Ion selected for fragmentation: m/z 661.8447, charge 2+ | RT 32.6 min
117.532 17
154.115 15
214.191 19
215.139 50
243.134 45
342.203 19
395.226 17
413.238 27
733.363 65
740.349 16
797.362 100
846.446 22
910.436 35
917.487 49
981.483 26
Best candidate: ELVALGMLM(ox)SSR
Reliability: low, 55%
Could also be: ELVALGM(ox)LMSSR, very low, 30%
Source protein: D-3-phosphoglycerate dehydrogenase (CPZ25_016590, A0A4P9CDB3); Organism: Eubacterium maltosivorans; Observed mass: 1321.675 Da
Fragment ions under the best match: 215.14 = a2, 243.13 = b2, 342.20 = b3, 395.23 = b4-H2O, 413.24 = b4, 733.36 = y7-CH4SO, 797.36 = y7, 846.45 = y8-CH4SO, 917.49 = y9-CH4SO, 981.48 = y9

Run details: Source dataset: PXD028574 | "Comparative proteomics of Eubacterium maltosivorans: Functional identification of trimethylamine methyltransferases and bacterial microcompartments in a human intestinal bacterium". The sample derives from Eubacterium maltosivorans. Cell pellets were sonicated, reduced (DTT), denatured (urea), alkylated (acrylamide), cleaned up by PAC on speedbeads, trypsin-digested overnight; peptides analysed by nanoLC-MS/MS on an Orbitrap Exploris 480. Sample details: material: cells; medium: basal medium with 2.5 g/L peptone and 2.5 g/L yeast extract; time: late exponential phase. Proteins were proteolysed with trypsin. Instrument: Orbitrap Exploris 480 (fragmentation by HCD).